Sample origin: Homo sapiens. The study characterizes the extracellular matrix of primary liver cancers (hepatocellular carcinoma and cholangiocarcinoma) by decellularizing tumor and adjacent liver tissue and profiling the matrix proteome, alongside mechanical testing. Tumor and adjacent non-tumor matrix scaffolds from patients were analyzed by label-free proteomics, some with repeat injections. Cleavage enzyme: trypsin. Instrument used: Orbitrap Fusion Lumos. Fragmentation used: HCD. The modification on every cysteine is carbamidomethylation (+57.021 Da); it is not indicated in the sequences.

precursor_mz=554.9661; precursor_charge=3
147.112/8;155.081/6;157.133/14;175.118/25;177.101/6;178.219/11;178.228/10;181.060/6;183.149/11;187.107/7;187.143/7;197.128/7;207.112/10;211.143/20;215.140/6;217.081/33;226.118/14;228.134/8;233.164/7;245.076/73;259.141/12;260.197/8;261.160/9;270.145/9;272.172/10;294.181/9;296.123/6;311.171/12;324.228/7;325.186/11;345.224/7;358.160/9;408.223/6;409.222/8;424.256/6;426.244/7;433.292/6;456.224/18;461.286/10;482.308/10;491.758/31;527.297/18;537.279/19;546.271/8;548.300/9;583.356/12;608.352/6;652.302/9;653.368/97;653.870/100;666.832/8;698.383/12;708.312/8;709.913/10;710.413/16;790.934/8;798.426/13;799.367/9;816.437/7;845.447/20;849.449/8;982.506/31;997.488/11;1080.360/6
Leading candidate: N(+0.98)EIPLIHFN(+0.98)TPIPR, 98%
Modified residues: deamidation on N1 and deamidation on N9 | Calculated mass: 1661.8777 Da | Share of listed intensity explained: 58% | Cleavages seen: 10 of 13 | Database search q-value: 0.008 | From protein: Fibroblast growth factor 23 (FGF23, Q9GZV9) | Residues: 162-175 | Protein's organism: Homo sapiens
Fragment matches:
  175.118 y1
  272.172 y2
  482.308 y4
  583.356 y5
  698.383 y6
  845.447 y7
  982.506 y8
  491.758 y8++
  548.300 y9++
  653.368 y11++
  709.913 y12++
  245.076 b2
  358.160 b3
  217.081 a2
  183.149 int(IP-CO)
  211.143 int(IP)
  324.228 int(IPL)
  461.286 int(PLIH)
  608.352 int(PLIHF)
  653.870 y11++ 13C
  710.413 y12++ 13C